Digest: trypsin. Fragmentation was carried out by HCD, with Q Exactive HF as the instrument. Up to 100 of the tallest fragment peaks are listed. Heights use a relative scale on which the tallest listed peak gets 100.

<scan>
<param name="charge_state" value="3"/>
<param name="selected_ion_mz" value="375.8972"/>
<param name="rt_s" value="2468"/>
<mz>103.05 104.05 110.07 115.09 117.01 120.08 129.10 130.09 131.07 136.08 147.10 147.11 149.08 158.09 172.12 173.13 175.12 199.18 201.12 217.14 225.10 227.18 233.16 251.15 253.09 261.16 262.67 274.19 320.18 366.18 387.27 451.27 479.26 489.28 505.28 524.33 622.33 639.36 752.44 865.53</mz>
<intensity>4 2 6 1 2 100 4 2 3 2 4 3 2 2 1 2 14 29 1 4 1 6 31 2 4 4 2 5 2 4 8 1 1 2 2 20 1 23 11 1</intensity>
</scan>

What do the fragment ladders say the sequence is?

Precursor: m/z 375.8972; charge: 3+; neutral mass: 1124.670 Da.

y ladder as read from the C-terminus, with water plus a proton (19.018) as the base:
y1 175.12: +156.10 = R
y2 274.19: +99.07 = V
y3 387.27: +113.08 = L/I
y4 524.33: +137.06 = H
y5 639.36: +115.03 = D
y6 752.44: +113.08 = L/I
How far from the last y ion to MH+? 373.24 = a gap of unknown composition

From these steps alone: [gap 373.24]LDHLVR. L = Leu or Ile.

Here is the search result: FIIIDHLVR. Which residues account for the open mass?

The gap of 373.24 is FII, calculated 373.237.
Peptide mass: 1124.671 Da (calculated).

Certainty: 99%
Peak identities: Imm-H 110.07, Imm-F 120.08, y1-NH3 158.09, y1 175.12, int(II-CO) 199.18, int(DH-CO) 225.10, int(II) 227.18, a2 233.16, int(HL) 251.15, int(DH) 253.09, b2 261.16, y4++ 262.67, y2 274.19, y5++ 320.18, int(IDH) 366.18, y3 387.27, int(IIDH) 479.26, y4 524.33, y5-NH3 622.33, y5 639.36, y6 752.44